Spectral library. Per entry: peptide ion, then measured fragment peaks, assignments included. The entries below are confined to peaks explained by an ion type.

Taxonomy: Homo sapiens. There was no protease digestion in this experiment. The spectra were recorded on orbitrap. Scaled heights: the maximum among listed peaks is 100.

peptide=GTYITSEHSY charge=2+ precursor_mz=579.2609
"84.045","13" imm E-H2O
"86.097","79" imm L/I
"102.056","12" imm E
"110.072","34" imm H
"131.082","5" a(2)
"136.076","100" imm Y
"182.082","20" y(1)
"304.130","20" b(3)-H2O
"322.142","5" b(3)
"354.142","5" SEH internal
"406.172","13" y(3)
"455.191","7" TSEH internal
"622.250","8" y(5)
"705.284","7" y(6)-H2O
"723.296","27" y(6)
"836.378","10" y(7)
Conf.: 99%

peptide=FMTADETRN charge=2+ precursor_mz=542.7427
"84.045","3" imm E-H2O
"104.054","9" imm M
"120.081","45" imm F
"145.098","8" TA-CO internal
"173.093","5" TA internal
"233.096","4" MT internal
"251.122","74" a(2)
"279.117","17" b(2)
"362.153","5" b(3)-H2O
"373.185","3" y(3)-NH3
"380.165","5" b(3)
"390.211","16" y(3)
"502.227","3" y(4)-NH3
"519.255","22" y(4)
"617.254","4" y(5)-NH3
"634.280","32" y(5)
"688.291","4" y(6)-NH3
"705.318","33" y(6)
"788.352","3" y(7)-H2O
"789.340","16" y(7)-NH3
"806.365","100" y(7)
"919.389","8" y(8)-H2O
"937.402","12" y(8)
Conf.: 99%